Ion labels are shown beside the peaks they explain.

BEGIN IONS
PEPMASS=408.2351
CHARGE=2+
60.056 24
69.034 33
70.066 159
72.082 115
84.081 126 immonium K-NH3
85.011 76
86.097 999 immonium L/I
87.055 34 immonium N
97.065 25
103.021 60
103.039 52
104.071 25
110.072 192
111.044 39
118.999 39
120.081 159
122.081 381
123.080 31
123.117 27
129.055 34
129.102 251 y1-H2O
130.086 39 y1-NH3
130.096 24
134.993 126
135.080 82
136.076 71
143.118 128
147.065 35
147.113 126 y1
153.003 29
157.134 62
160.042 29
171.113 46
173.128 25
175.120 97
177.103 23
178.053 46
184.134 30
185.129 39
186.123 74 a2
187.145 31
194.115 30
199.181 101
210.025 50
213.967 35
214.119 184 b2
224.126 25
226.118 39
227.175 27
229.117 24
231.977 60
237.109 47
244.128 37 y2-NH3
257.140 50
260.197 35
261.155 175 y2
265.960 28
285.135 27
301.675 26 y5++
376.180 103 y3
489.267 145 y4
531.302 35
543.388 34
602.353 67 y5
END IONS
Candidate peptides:
1) [Carbamyl]-GLLIDNK	probable
Chemical formula: C35H62N10O12
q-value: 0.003
Organism: Saccharomyces cerevisiae
Neutral mass: 814.456 Da
Order taken from the database: G1-L2

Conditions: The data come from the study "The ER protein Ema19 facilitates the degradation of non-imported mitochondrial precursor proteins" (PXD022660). Species listed for the study: Chlamydomonas reinhardtii and Saccharomyces cerevisiae. The study asks how the ER membrane protein Ema19 affects the fate of mitochondrial precursor proteins that fail to be imported in yeast. Sample details: material: cell lysate; medium: full medium with 2% glucose; extract: GFP-Trap co-immunoprecipitation, on-bead tryptic digest. The digestion used trypsin. Spectrometer: Q Exactive HF. Fragment peaks have been charge-reduced to 1+ wherever their charge could be determined.